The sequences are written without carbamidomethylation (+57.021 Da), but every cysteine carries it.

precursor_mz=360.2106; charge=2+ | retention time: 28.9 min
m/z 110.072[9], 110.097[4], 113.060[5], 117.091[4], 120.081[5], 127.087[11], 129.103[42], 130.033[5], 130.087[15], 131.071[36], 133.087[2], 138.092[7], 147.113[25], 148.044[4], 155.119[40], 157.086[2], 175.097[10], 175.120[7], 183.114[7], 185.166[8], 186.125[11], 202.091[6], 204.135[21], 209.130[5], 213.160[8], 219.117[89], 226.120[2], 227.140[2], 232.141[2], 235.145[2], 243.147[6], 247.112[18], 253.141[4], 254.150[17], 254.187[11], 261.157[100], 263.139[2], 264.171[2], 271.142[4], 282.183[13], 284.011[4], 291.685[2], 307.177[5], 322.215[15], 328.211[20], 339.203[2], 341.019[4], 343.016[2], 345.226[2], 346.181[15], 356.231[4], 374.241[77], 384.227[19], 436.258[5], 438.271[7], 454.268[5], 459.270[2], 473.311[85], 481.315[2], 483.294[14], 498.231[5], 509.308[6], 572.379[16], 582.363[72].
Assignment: M[+15.9949]VVLGGK
P(correct): 99%
Calculated monoisotopic mass: 718.4047 Da
Matched intensity: 61%
Cleavages seen: 6 of 6
Organism: Homo sapiens
Fragment ions:
ion	m/z
y1-H2O	129.103
y1-NH3	130.087
y1	147.113
b2-CH4SO	183.114
internal-VL-CO	185.166
y2-H2O	186.125
y2	204.135
internal-VL	213.160
a2	219.117
y3-H2O	243.147
b2	247.112
y3	261.157
b3-CH4SO	282.183
precursor-CH4SO^2+	328.211
b3	346.181
y4-H2O	356.231
y4	374.241
b4	459.270
y5	473.311
b6-CH4SO	509.308
y6	572.379

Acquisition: Sample origin: Homo sapiens. The enzyme used for digestion was trypsin. Fragmentation method: HCD.